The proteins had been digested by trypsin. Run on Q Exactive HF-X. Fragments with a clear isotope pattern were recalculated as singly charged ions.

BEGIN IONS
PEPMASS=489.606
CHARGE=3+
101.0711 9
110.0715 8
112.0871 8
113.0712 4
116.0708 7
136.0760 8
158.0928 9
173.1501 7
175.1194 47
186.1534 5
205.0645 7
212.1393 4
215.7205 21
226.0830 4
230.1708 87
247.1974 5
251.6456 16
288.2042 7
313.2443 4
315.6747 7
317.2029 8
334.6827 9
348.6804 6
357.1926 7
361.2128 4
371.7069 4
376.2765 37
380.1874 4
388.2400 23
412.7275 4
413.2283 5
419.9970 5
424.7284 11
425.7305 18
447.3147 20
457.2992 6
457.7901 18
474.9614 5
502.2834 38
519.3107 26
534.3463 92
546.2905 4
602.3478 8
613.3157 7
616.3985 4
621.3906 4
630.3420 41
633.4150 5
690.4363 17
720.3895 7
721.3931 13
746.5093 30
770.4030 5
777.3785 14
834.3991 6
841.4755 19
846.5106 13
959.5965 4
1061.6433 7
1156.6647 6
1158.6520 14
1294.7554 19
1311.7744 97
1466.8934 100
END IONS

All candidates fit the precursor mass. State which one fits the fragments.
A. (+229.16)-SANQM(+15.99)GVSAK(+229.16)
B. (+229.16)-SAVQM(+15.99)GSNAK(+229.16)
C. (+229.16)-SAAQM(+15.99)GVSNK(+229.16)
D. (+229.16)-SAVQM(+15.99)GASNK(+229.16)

A.

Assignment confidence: very strong
Annotated peaks: 376.2765 -> y1, 447.3147 -> y2, 534.3463 -> y3, 633.4150 -> y4, 690.4363 -> y5, 317.2029 -> b1, 388.2400 -> b2, 502.2834 -> b3, 630.3420 -> b4, 777.3785 -> b5, 834.3991 -> b6, 613.3157 -> b4-NH3, 770.4030 -> b6-CH4SO, 602.3478 -> a4, 101.0711 -> Q immonium, 230.1708 -> cleaved tag